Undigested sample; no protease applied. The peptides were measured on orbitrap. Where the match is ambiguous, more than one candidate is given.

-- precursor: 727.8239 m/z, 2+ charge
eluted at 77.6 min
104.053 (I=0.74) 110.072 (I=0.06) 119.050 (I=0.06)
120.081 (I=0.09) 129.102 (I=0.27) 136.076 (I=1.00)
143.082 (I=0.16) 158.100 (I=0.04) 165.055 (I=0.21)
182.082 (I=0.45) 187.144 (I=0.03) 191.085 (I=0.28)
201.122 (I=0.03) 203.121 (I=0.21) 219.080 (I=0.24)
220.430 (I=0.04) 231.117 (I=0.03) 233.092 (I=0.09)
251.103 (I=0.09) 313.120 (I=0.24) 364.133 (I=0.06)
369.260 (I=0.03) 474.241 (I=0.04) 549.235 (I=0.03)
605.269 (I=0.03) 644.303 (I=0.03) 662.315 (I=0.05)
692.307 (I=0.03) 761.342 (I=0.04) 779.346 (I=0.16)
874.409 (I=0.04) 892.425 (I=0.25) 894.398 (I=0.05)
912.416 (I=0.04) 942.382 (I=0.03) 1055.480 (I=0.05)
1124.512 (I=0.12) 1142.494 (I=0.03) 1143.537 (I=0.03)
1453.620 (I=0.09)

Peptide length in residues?
The peptide is 12 residues long.

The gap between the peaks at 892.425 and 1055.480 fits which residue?
Measured gap 163.055 versus residue mass 163.063: a match to tyrosine (Y).

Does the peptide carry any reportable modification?
No modifications to list.

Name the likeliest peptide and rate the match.
1) MVKDMSSIYSMY, 99%

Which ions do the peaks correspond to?
y1 = 182.082, y2 = 313.120, b2 = 231.117, b4 = 474.241, b5 = 605.269, b6 = 692.307, b7 = 779.346, b8 = 892.425, b9 = 1055.480, b7-18 = 761.342, b8-18 = 874.409, b10-18 = 1124.512, a2 = 203.121, MS-28 internal = 191.085, SI internal = 201.122, MS internal = 219.080, YS-18 internal = 233.092, YS internal = 251.103, imm. M = 104.053, imm. Y = 136.076